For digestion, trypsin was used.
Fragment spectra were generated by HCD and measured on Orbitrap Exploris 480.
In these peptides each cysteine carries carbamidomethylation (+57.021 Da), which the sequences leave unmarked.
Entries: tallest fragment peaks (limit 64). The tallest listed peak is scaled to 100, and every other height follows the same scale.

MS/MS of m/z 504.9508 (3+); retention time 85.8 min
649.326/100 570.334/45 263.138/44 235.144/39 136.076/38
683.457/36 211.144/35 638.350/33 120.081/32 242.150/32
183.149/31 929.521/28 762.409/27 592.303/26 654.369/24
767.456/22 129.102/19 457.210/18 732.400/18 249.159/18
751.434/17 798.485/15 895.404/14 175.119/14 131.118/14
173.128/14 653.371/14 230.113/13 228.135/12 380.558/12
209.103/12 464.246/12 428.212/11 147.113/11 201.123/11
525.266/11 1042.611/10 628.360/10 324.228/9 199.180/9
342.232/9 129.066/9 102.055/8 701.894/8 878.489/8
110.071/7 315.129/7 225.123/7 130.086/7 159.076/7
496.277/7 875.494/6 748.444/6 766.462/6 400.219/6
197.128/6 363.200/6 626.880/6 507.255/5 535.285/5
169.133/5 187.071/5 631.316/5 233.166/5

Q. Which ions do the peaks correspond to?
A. 175.119 = y1 +R | 363.200 = y3 +TS | 464.246 = y4 +T | 535.285 = y5 +A | 592.303 = y6 +G | 649.326 = y7 +G | 762.409 = y8 +I | 875.494 = y9 +L | 129.066 = b2 +AG | 315.129 = b4 +AD | 428.212 = b5 +I | 525.266 = b6 +P | 638.350 = b7 +L | 751.434 = b8 +L | 631.316 = y7-H2O | 507.255 = b6-H2O | 400.219 = a5 | 228.135 = internal IGG | 230.113 = internal GAT | 324.228 = internal IPL

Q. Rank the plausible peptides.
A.
1) AGADIPLLIGGATTSR	firm, 99%
Probable co-eluting peptide: VYIPLMDPIAVKR (3+, m/z 505.63): 263.138 = b2 | 683.457 = y6 | 798.485 = y7 | 929.521 = y8 | 1042.611 = y9